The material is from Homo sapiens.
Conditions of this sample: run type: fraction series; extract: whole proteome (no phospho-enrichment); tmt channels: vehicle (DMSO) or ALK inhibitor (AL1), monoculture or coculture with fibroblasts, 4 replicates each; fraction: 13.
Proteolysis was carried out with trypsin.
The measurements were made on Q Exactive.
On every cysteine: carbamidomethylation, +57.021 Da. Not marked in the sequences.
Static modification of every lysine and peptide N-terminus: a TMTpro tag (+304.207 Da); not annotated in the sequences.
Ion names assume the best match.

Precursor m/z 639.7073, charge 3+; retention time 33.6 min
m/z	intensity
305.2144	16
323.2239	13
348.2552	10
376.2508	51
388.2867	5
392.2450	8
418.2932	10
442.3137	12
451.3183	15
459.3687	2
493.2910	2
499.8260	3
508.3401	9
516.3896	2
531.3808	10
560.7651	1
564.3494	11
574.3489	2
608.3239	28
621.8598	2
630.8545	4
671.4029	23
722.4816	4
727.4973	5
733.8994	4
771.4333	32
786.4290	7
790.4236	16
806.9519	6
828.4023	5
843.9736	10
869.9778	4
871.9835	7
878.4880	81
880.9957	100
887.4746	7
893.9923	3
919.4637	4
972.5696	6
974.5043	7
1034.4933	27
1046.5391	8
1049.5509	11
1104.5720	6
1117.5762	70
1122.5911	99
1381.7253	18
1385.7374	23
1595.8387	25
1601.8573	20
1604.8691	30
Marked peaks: 451.3183 y_1 +K | 442.3137 y_2^2+ +K | 499.8260 y_3^2+ +D | 564.3494 y_4^2+ +E | 621.8598 y_5^2+ +D | 771.4333 y_8^2+ +PTT | 376.2508 b_1 +A | 574.3489 b_3 +PT | 790.4236 b_5 +TD | 919.4637 b_6 +E | 1034.4933 b_7 +D | 733.8994 b_8^2+ +K | 348.2552 a_1 | 305.2144 intact tag
Best candidate: APTTDEDKK
Estimated confidence: very high, 99%
Chemical formula: C65[13C]21H144N14[15N]6O27 | Precursor mass error: -1.9 ppm | Share of listed intensity explained: 23% | Cleavages seen: 7 of 8